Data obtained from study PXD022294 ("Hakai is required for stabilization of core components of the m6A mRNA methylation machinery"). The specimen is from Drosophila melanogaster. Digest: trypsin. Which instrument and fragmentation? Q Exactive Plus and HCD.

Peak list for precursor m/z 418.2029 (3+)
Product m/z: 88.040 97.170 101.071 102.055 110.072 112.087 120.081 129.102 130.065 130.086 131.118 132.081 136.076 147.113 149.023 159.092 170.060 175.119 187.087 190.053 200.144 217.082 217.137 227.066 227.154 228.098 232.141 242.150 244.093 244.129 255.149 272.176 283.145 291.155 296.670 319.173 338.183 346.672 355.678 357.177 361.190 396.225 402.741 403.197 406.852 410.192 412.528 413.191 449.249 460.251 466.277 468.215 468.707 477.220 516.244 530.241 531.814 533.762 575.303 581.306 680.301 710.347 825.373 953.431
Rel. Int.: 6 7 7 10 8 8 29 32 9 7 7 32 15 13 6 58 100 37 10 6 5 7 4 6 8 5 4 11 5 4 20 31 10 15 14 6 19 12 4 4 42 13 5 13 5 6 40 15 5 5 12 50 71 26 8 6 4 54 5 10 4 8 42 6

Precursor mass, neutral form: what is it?
First m/z − 1.00728, then × 3: 1251.587 Da.

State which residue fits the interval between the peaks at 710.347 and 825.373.
With a residue mass of 115.027, aspartate (D) matches the gap of 115.026.

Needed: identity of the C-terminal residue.
Arginine, i.e. R.

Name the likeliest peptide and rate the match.
1) WIQDEDKYR: very high, 99%

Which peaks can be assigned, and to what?
- 88.040: immonium D
- 101.071: immonium Q
- 102.055: immonium E
- 112.087: immonium R-NH3
- 136.076: immonium Y
- 159.092: immonium W
- 175.119: y1
- 242.150: IQ internal
- 244.093: QD internal
- 244.129: DK internal
- 272.176: a2
- 291.155: y4 2+
- 338.183: y2
- 346.672: y5-H2O 2+
- 355.678: y5 2+
- 357.177: IQD internal
- 412.528: precursor-NH3 3+
- 413.191: y6 2+
- 449.249: y3-NH3
- 466.277: y3
- 468.215: y7-H2O 2+
- 468.707: y7-NH3 2+
- 477.220: y7 2+
- 533.762: y8 2+
- 581.306: y4
- 710.347: y5
- 825.373: y6
- 953.431: y7

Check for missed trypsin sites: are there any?
Uncut after K7; total 1.

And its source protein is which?
Dilute class unconventional myosin, isoform C (didum, A1Z6Z8), residues 750 to 758 (other genes whose proteins hold it: 1).

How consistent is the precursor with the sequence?
Error in ppm: -1.2 (calculated m/z 418.2034).

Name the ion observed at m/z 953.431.
What appears at m/z 953.431 is y7, namely the last 7 residues (QDEDKYR), charge 1+.